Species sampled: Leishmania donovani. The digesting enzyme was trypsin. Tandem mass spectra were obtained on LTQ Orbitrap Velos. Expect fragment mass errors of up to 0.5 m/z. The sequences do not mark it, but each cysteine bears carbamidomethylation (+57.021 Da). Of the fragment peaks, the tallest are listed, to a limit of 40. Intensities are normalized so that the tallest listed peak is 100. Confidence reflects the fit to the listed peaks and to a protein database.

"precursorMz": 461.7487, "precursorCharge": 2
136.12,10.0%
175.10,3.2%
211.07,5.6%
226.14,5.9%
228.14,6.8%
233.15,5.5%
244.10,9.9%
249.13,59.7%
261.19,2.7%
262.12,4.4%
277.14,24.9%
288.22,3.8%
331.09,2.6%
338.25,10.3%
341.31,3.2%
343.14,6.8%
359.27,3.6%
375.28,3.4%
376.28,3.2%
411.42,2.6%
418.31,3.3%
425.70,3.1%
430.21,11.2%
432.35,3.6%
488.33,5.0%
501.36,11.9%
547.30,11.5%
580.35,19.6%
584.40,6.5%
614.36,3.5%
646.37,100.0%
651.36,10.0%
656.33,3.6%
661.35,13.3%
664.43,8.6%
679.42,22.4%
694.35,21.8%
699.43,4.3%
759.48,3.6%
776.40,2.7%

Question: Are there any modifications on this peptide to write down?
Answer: None to report.

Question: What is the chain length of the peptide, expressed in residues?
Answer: 8 residues.

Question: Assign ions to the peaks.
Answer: 375.28 (y3 +VEK) | 432.35 (y4 +G) | 547.30 (y5 +D) | 646.37 (y6 +V) | 759.48 (y7 +I) | 277.14 (b2 +YI) | 776.40 (b7) | 249.13 (a2)

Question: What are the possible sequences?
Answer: YIVDGVEK (very strong, 99%)

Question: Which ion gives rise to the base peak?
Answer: That peak, m/z 646.37, is y6: the last 6 residues (VDGVEK), charge 1+.